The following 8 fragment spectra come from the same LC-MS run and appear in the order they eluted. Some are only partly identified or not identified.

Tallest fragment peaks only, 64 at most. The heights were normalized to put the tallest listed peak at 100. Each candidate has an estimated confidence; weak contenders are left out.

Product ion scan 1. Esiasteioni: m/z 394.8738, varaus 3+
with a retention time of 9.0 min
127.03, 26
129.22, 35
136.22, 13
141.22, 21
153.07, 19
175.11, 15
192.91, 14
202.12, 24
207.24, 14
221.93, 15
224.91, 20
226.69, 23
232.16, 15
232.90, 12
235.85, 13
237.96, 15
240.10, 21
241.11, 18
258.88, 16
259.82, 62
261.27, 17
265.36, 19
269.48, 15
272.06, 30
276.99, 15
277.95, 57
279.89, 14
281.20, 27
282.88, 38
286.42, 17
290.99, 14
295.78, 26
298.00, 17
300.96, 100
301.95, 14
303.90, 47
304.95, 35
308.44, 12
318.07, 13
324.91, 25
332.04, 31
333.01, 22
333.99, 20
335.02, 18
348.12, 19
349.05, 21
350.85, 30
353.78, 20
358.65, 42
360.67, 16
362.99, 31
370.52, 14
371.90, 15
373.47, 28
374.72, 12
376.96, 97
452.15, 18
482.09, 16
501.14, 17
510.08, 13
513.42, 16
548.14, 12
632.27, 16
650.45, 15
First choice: none found
Neutral mass: 1181.600 Da

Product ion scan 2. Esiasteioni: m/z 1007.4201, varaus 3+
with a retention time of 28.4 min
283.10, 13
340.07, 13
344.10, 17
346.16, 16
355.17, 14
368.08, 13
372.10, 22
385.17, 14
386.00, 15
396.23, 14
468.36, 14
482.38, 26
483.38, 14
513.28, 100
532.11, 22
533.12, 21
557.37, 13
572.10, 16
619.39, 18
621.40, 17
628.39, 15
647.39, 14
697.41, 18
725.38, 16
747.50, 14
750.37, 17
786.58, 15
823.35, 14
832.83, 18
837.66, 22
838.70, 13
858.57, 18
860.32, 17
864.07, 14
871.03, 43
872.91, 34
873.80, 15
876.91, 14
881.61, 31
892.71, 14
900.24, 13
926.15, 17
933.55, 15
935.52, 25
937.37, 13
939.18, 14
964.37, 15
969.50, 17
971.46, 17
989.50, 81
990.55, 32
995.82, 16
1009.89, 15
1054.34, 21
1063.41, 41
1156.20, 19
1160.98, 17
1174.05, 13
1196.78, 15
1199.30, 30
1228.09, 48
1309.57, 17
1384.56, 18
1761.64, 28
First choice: SGGNSYGSGGASYNPGSHGGYGGGSGGGSSYQGK[+8.0142]
P(correct): 90%
Not ruled out: n/a
Calculated mass: 3019.2444 Da
Share of listed intensity explained: 22%
Species: Homo sapiens
Neutral mass: 3019.238 Da
Stretches of unproven order: S1-Y6, G7-S8, G9-A11, S12-N14, G16-G24, S25-G26, G27-Y31, Q32-K34
Peak identities: 340.07 -> y3, 385.17 -> b5-H2O, 396.23 -> y8 2+, 468.36 -> y10 2+, 832.83 -> y19 2+, 881.61 -> y20 2+, 935.52 -> y10, 964.37 -> b12-H2O, 1063.41 -> y23 2+, 1156.20 -> y26 2+, 1228.09 -> y28 2+, 1309.57 -> y29 2+ or y15-NH3, 1761.64 -> y20

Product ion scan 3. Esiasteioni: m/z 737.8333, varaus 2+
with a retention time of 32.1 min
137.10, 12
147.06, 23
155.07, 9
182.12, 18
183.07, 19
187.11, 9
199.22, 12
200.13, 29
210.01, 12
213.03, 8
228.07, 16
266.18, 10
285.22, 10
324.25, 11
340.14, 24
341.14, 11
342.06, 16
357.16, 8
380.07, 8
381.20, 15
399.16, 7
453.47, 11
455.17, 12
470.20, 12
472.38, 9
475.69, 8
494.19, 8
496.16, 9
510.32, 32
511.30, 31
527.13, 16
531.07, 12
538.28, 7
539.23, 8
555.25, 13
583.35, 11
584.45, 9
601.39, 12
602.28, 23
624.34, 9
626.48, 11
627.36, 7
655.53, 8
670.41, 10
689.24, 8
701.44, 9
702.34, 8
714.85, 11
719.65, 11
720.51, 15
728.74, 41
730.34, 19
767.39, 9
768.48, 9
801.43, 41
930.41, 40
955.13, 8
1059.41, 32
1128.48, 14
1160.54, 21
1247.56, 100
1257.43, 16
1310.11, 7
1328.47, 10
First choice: QVSTEEAQAWC[+57.0215]R[+10.0083]
P(correct): 99%
Not ruled out: n/a
Calculated mass: 1473.6546 Da
Share of listed intensity explained: 38%
Species: Homo sapiens
Neutral mass: 1473.652 Da
Stretches of unproven order: Q1-V2, A9-R12
Peak identities: 200.13 -> a2, 228.07 -> b2, 399.16 -> b4-NH3, 602.28 -> y4, 624.34 -> y10 2+, 728.74 -> prec-H2O 2+, 730.34 -> y5, 801.43 -> y6, 930.41 -> y7, 1059.41 -> y8, 1160.54 -> y9, 1247.56 -> y10

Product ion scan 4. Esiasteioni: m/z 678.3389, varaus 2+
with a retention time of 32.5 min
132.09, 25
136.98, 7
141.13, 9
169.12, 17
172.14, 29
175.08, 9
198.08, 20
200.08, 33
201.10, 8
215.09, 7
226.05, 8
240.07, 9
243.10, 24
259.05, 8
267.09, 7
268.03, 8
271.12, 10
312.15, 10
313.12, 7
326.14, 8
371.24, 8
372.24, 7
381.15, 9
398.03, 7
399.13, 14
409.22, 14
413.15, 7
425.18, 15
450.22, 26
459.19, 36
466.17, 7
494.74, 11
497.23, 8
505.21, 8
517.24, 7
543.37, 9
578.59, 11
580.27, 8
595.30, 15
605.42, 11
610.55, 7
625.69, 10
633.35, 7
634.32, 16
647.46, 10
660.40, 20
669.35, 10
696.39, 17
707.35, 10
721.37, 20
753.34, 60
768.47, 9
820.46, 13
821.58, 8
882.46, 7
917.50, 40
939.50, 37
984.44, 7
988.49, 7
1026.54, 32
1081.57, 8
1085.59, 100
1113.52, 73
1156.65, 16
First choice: [+57.0215]-AAAPAPVSEAVC[+57.0215]R
P(correct): 70%
Not ruled out: anything else - 30%
Neutral mass: 1354.663 Da
Peak identities: 172.14 -> a2, 175.08 -> y1, 200.08 -> b2, 243.10 -> a3, 271.12 -> b3, 450.22 -> y8-H2O 2+, 459.19 -> y8 2+, 494.74 -> y9 2+, 505.21 -> y4, 543.37 -> y10 2+, 605.42 -> y12-H2O 2+, 634.32 -> y5, 669.35 -> prec-H2O 2+, 721.37 -> y6, 820.46 -> y7, 821.58 -> y7 isotope, 917.50 -> y8, 988.49 -> y9, 1085.59 -> y10, 1156.65 -> y11

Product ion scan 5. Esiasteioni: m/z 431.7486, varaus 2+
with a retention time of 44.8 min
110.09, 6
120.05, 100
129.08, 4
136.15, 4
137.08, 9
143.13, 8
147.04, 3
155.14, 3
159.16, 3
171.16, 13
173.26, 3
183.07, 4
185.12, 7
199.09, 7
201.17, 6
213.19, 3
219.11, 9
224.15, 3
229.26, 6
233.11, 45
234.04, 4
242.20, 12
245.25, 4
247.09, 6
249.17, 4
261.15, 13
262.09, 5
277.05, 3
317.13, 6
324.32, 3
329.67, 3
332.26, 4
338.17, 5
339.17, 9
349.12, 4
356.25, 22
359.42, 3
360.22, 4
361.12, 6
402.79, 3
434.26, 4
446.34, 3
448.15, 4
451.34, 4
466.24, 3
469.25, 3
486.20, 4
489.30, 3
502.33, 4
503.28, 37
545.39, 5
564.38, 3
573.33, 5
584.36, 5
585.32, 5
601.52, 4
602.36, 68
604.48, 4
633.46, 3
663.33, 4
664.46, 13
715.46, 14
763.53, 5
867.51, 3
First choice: FLVFNSK[+8.0142]
P(correct): 99%
Not ruled out: n/a
Calculated mass: 861.4840 Da
Share of listed intensity explained: 44%
Neutral mass: 861.483 Da
Stretches of unproven order: none
Peak identities: 137.08 -> y1-H2O, 155.14 -> y1, 224.15 -> y2-H2O, 233.11 -> a2, 242.20 -> y2, 261.15 -> b2, 332.26 -> a3, 338.17 -> y3-H2O, 339.17 -> y3-NH3, 356.25 -> y3, 360.22 -> b3, 489.30 -> b4-H2O, 503.28 -> y4, 584.36 -> y5-H2O, 602.36 -> y5, 715.46 -> y6

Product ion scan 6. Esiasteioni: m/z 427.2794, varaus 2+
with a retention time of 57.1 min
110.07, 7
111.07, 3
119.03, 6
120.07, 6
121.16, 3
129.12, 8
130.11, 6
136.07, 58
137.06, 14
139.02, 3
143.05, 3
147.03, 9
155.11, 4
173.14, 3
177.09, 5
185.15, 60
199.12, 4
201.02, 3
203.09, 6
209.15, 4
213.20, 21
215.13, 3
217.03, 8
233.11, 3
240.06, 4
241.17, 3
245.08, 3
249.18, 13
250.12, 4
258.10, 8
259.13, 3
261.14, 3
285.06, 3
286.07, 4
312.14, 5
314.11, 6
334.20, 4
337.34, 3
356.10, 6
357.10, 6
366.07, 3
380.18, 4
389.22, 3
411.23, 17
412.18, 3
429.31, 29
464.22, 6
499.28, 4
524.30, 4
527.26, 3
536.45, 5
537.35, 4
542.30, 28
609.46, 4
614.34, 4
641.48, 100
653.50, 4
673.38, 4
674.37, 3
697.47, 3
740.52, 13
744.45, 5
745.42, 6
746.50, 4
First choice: LVVLPFR[+10.0083]
P(correct): 99%
Not ruled out: n/a
Calculated mass: 852.5461 Da
Share of listed intensity explained: 45%
Species: Homo sapiens
Neutral mass: 852.544 Da
Stretches of unproven order: P5-R7
Peak identities: 185.15 -> y1 or a2, 213.20 -> b2, 411.23 -> y3-H2O, 429.31 -> y3, 542.30 -> y4, 641.48 -> y5, 740.52 -> y6

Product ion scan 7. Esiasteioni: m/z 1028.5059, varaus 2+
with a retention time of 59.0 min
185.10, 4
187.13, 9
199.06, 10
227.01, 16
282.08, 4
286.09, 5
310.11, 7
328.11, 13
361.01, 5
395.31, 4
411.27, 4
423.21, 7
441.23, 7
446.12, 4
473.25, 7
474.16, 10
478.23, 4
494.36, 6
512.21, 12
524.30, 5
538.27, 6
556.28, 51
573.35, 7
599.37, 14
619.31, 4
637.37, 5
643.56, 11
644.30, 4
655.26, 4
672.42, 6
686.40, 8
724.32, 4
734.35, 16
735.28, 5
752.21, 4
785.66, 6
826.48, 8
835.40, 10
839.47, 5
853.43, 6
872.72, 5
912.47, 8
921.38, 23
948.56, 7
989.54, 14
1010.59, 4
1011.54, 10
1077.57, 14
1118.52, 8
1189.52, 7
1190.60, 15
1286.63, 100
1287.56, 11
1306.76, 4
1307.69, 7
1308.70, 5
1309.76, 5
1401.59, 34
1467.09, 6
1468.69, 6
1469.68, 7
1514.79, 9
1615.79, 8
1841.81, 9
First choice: TLPETLDPAEYNISPETR[+10.0083]
P(correct): 99%
Not ruled out: n/a
Calculated mass: 2055.0036 Da
Share of listed intensity explained: 49%
Species: Homo sapiens
Neutral mass: 2054.997 Da
Stretches of unproven order: T1-L2, P3-E4, N12-I13, P15-E16
Peak identities: 185.10 -> y1, 187.13 -> a2, 286.09 -> y2, 423.21 -> b4-H2O, 441.23 -> b4, 494.36 -> y4-H2O, 512.21 -> y4, 524.30 -> b5-H2O, 599.37 -> y5, 637.37 -> b6-H2O, 655.26 -> b6, 826.48 -> y7, 839.47 -> a8, 912.47 -> y16-H2O 2+, 921.38 -> y16 2+, 989.54 -> y8, 1118.52 -> y9, 1189.52 -> y10, 1286.63 -> y11, 1287.56 -> y11 isotope, 1401.59 -> y12, 1514.79 -> y13, 1615.79 -> y14, 1841.81 -> y16

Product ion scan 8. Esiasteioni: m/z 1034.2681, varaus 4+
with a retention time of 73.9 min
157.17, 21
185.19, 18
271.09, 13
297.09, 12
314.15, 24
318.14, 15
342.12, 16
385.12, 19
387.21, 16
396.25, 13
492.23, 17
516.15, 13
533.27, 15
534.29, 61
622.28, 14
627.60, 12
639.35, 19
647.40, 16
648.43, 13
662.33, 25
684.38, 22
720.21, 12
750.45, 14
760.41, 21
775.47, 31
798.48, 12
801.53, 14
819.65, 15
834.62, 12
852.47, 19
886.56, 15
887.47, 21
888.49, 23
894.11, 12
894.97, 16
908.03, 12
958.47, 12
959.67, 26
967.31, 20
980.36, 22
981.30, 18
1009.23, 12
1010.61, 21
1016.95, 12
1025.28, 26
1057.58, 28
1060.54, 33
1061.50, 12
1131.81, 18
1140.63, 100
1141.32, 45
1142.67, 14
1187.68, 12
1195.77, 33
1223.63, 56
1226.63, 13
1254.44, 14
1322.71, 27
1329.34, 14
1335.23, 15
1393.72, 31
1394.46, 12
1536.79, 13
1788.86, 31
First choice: ALEAFDLDPAQWGVNVQPYSGSPANLAVYTALLQPHDR[+10.0083]
P(correct): 99%
Not ruled out: n/a
Calculated mass: 4133.0522 Da
Share of listed intensity explained: 51%
Species: Homo sapiens
Neutral mass: 4133.043 Da
Stretches of unproven order: A1-E3, F5-D6, D8-N15, V16-Q17, P18-Y19, S20-S22, P23-L26, P35-R38
Peak identities: 157.17 -> a2, 185.19 -> y1 or b2, 314.15 -> b3, 385.12 -> b4, 534.29 -> y4, 647.40 -> b6, 662.33 -> y5, 760.41 -> b7, 775.47 -> y6, 888.49 -> y7, 894.97 -> y16 2+, 959.67 -> y8, 1010.61 -> y19 2+, 1060.54 -> y9, 1061.50 -> y9 isotope, 1131.81 -> y21-H2O 2+, 1140.63 -> y21 2+, 1195.77 -> y22-H2O 2+ or y33-H2O 3+, 1223.63 -> y10, 1254.44 -> y23 2+, 1322.71 -> y11, 1393.72 -> y12, 1788.86 -> y16

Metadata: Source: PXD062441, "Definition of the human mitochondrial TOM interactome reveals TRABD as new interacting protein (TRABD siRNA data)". Taxon: Homo sapiens. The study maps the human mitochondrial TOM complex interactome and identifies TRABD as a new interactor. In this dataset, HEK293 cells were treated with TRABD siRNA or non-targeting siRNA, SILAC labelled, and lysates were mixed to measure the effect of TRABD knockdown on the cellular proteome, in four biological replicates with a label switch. Recorded for this sample: strain: HEK293 Flp-In T-REx; material: whole cell lysate; medium: SILAC DMEM high glucose with 10% dialyzed FBS; time: 72 h after siRNA transfection; silac mix: TRABD siRNA versus non-targeting siRNA. Digestion was done with trypsin. How were the spectra acquired? On Orbitrap Ascend, using HCD. Low-resolution MS/MS; allow 0.5 m/z on fragment masses.